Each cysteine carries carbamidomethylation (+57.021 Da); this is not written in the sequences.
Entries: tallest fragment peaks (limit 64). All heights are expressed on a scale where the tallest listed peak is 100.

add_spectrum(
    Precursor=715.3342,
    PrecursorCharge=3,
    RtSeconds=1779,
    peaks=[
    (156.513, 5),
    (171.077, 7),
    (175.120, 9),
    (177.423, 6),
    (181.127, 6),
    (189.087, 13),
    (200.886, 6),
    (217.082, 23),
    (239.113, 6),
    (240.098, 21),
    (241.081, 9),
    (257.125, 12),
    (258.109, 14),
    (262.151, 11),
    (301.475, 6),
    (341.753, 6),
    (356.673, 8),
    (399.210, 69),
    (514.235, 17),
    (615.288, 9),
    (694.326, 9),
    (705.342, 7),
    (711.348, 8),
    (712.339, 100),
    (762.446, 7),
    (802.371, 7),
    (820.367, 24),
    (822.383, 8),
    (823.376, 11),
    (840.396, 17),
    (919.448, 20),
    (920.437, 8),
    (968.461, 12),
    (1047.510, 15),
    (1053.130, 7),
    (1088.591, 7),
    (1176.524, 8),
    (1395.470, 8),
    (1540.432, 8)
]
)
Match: TDTSKTADVQEQQPTN[Deamidated]HSR (98%)
Modifications: deamidation on N16; Theoretical neutral mass: 2142.9778 Da; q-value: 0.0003; Organism: Leishmania tarentolae; Precursor neutral mass: 2142.981 Da; Residues whose order the peaks leave open: T1-D2, T3-A7, Q10-E11
Annotated peaks: 175.120 = y1, 189.087 = a2, 217.082 = b2, 240.098 = internal-QE-H2O, 257.125 = internal-QQ, 258.109 = internal-QE, 262.151 = y2, 356.673 = y6 2+, 399.210 = y3, 514.235 = y4, 615.288 = y5, 694.326 = y6-H2O, 705.342 = b7, 712.339 = y6, 820.367 = b8, 822.383 = y7-H2O, 823.376 = y7-NH3, 840.396 = y7, 919.448 = b9, 968.461 = y8

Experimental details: Species in the dataset: Leishmania tarentolae and Trypanosoma cruzi cruzi. The proteins were cleaved with trypsin. Instrument: Q Exactive; fragmentation: HCD.